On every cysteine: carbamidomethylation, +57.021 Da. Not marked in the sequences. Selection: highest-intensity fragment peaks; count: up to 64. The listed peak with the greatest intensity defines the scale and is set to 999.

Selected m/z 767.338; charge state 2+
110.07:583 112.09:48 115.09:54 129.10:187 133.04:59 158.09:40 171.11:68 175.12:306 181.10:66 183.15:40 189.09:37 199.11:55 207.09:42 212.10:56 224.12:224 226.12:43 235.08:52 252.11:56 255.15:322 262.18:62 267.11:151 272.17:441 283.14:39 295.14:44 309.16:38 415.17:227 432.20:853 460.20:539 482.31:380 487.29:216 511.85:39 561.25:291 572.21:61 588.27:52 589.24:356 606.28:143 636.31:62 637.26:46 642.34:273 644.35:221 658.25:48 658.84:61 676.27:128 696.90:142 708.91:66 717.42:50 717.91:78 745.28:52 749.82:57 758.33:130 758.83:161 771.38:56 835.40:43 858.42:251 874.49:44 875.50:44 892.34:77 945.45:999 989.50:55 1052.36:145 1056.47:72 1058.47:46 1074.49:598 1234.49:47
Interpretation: (pyro)-QPNHESSECPLPR
Conf.: 99%
Other candidates: none in contention
Modified residues: cyclisation to pyroglutamate on the N-terminus | Calculated monoisotopic mass: 1532.6678 Da | Backbone bonds with an ion: 9 of 12 | Organism: Neurospora crassa | Neutral mass: 1532.661 Da
Assigned peaks: 175.12 = y1+, 272.17 = y2+, 482.31 = y4+, 642.34 = y5+, 771.38 = y6+, 858.42 = y7+, 945.45 = y8+, 1074.49 = y9+, 606.28 = y10++, 460.20 = b4+, 589.24 = b5+, 676.27 = b6+, 892.34 = b8+, 1052.36 = b9+, 158.09 = y1-NH3+, 255.15 = y2-NH3+, 1056.47 = y9-H2O+, 572.21 = b5-NH3+, 658.25 = b6-H2O+, 745.28 = b7-H2O+, 181.10 = a2+, 295.14 = a3+, 432.20 = a4+, 561.25 = a5+, 758.33 = p-H2O++, 758.83 = p-NH3++, 212.10 = int PN, 224.12 = int NH-CO, 252.11 = int NH, 267.11 = int HE, 110.07 = H immonium, 112.09 = R-NH3 immonium, 133.04 = C(cam) immonium

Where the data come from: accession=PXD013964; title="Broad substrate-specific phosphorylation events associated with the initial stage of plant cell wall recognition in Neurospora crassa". This sample is of Neurospora crassa origin. Recorded for this sample: strain: FGSC 2489; genotype: wild type; medium: Vogel's salts, pre-grown on 2% sucrose; treatment: cellobiose; dose: 0.5%; time: 2 minute. Protein cleavage by trypsin. MS/MS acquired on Q Exactive.